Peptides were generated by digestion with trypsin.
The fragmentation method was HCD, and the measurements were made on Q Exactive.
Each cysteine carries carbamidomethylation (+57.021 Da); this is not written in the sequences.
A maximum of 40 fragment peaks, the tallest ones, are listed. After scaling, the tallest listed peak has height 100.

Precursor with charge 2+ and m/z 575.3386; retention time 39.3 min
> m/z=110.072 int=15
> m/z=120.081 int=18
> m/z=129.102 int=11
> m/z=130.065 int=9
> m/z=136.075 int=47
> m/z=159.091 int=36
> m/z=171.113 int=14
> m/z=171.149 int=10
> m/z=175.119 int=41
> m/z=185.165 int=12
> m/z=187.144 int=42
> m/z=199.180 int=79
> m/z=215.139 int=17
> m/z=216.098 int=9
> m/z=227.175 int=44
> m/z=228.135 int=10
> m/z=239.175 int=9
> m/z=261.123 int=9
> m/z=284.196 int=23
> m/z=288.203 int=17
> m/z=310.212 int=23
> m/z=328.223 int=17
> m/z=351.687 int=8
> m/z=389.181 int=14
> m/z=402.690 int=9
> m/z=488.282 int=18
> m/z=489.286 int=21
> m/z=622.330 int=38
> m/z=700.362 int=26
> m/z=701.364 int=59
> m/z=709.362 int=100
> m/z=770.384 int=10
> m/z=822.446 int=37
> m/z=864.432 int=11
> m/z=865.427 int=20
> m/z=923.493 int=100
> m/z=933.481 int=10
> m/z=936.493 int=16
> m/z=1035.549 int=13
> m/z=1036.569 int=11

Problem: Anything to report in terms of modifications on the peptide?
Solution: No.

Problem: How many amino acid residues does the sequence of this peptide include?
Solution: It has 10 residues.

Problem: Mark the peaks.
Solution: 923.493 y8, 709.362 y6, 199.180 a2, 136.075 Y immonium, 227.175 b2, 187.144 internal LT-CO, 175.119 y1, 622.330 y5, 822.446 y7, 310.212 b3-H2O, 215.139 internal LT, 328.223 b3, 1036.569 y9, 228.135 internal QV

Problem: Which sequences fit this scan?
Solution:
#1 LLTLSGYQVR: 0.99